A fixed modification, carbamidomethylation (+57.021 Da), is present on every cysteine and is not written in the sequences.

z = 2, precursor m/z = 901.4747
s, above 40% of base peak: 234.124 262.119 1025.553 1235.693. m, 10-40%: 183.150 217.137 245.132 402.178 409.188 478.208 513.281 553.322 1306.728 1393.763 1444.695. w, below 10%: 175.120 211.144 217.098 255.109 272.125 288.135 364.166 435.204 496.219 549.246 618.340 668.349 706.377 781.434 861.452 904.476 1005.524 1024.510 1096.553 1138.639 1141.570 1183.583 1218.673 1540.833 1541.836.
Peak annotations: 175.120 = y1+ +R, 553.322 = y4+ +HQL, 668.349 = y5+ +D, 781.434 = y6+ +L, 1025.553 = y8+ +PF, 513.281 = y8++, 1138.639 = y9+ +I, 1235.693 = y10+ +P, 1306.728 = y11+ +A, 1393.763 = y12+ +S, 1540.833 = y13+ +F, 262.119 = b2+ +NF, 409.188 = b3+ +F, 496.219 = b4+ +S, 1218.673 = y10-NH3+, 478.208 = b4-H2O+, 549.246 = b5-H2O+, 234.124 = a2+, 183.150 = int PI-CO, 211.144 = int PI, 217.137 = int PF-CO, 245.132 = int PF, 1541.836 = y13+ M+1
Candidate: NFFSAPIPFLDHQLR - firm, 99%
PTMs: none | Elemental formula: C86H124N22O21 | Monoisotopic mass: 1800.9311 Da | Error: +2.1 ppm | Intensity explained: 81% | Bonds covered: 10 of 14 | Species: Photorhabdus laumondii

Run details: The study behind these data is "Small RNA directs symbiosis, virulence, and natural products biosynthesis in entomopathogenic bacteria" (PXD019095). Sample: Photorhabdus laumondii. The peptides come from proteins digested with trypsin. What were the spectra measured on? Q Exactive.